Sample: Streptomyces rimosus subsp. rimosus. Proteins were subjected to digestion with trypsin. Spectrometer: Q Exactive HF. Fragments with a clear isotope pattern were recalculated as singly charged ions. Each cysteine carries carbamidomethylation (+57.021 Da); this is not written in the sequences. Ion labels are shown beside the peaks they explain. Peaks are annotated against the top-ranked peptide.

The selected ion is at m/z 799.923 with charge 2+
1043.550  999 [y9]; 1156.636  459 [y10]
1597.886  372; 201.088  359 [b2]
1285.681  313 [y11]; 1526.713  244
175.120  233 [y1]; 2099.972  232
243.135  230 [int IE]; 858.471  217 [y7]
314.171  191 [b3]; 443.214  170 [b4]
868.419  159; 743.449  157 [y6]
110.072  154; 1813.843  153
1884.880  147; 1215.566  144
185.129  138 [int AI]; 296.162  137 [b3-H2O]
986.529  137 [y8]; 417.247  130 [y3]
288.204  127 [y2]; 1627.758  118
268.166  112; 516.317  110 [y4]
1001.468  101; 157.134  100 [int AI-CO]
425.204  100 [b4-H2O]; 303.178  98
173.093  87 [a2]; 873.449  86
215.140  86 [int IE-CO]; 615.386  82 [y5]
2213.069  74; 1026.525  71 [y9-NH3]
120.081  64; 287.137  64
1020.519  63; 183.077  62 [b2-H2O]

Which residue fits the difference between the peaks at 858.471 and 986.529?
It works out to 128.058, which fits glutamine (Q) (residue mass 128.059).

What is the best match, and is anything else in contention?
EAIELGQDQVVELR
Probability: 0.99

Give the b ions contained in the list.
b2, b3 and b4.